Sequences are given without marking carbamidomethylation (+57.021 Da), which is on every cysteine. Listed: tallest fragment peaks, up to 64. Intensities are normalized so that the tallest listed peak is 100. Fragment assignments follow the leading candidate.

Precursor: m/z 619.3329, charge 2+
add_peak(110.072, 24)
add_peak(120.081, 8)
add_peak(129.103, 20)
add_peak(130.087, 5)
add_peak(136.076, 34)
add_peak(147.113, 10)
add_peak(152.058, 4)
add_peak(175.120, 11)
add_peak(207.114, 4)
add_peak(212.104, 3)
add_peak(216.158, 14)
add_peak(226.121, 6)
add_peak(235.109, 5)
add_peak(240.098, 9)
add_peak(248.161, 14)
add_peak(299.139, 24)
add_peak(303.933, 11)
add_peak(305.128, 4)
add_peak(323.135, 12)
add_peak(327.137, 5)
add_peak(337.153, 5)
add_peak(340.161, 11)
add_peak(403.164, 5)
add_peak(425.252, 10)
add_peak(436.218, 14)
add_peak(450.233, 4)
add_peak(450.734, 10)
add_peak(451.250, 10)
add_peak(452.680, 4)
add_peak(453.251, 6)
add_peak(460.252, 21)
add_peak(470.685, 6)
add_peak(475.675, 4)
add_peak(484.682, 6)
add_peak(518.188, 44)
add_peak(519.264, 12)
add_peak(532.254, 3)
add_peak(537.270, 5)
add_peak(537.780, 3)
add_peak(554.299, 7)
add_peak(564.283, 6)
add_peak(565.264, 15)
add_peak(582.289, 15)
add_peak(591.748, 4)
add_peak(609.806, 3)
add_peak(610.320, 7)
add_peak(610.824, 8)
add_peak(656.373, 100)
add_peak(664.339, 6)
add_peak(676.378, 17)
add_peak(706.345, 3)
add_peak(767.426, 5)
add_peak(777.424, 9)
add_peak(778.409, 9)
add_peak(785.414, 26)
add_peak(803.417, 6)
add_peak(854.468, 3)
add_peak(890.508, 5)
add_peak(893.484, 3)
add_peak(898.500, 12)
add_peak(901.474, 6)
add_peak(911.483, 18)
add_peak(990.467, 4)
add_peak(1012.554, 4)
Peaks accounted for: 656.373 = y(6), 785.414 = y(7), 460.252 = y(4), 565.264 = b(5)-NH3, 582.289 = b(5), 436.218 = b(4)-NH3, 898.500 = y(8), 323.135 = b(3)-NH3, 175.120 = y(1), 340.161 = b(3), 425.252 = a(4), 778.409 = b(7), 610.824 = precursor-NH3++, 610.320 = precursor-H2O++, 226.121 = b(2), 564.283 = b(5)-H2O, 453.251 = b(4), 1012.554 = y(9)
Peptide call: KN(-nh3)NLEPVPSTR
Match probability: 0.60
Next best: KNN(-nh3)LEPVPSTR (0.15)
The doubt is over which residue is modified.

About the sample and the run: Biological source: Mus musculus. Conditions of this sample: genotype: wild type; health: healthy. Proteolytic enzyme: trypsin. Mass spectrometer: Q Exactive HF-X. Fragmentation method: HCD.